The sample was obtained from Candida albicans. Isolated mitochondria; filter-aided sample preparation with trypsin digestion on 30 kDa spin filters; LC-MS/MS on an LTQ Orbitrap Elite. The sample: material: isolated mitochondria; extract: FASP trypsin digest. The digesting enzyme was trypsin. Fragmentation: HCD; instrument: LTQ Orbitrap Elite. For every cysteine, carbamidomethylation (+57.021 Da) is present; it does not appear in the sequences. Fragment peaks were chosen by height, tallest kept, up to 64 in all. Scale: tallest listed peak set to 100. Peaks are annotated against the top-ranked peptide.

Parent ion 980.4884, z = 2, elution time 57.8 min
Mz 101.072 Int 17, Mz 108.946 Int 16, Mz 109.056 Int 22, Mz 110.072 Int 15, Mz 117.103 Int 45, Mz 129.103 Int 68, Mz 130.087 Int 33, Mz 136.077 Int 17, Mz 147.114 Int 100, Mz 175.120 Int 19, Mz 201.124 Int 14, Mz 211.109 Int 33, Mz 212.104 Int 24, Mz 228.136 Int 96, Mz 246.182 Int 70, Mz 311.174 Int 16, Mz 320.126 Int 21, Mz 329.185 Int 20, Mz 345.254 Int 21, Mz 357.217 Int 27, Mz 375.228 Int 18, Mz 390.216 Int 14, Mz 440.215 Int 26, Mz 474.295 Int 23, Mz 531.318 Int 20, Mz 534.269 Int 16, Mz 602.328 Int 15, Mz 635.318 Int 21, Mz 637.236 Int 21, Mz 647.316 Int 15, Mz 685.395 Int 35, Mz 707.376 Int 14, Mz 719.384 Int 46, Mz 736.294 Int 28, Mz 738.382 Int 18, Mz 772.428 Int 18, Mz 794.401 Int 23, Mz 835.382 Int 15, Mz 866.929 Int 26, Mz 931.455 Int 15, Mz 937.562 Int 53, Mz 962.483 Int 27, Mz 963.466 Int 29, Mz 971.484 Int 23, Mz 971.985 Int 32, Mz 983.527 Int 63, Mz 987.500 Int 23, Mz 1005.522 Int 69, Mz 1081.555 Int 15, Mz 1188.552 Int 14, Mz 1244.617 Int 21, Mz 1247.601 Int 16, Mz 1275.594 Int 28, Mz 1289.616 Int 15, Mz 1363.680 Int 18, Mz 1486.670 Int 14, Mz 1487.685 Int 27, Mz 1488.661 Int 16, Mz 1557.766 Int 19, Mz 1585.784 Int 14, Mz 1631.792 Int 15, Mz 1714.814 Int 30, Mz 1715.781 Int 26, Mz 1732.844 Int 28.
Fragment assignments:
y1 +R 175.120
y5 602.328
y12 1289.616
b9 971.484
b15 1585.784
b16 +E 1714.814
prec-NH3++ 971.985
Potential peptides:
1. EDTVLLNGEGSKDNLEAR (60%)
Observed mass: 1958.962 Da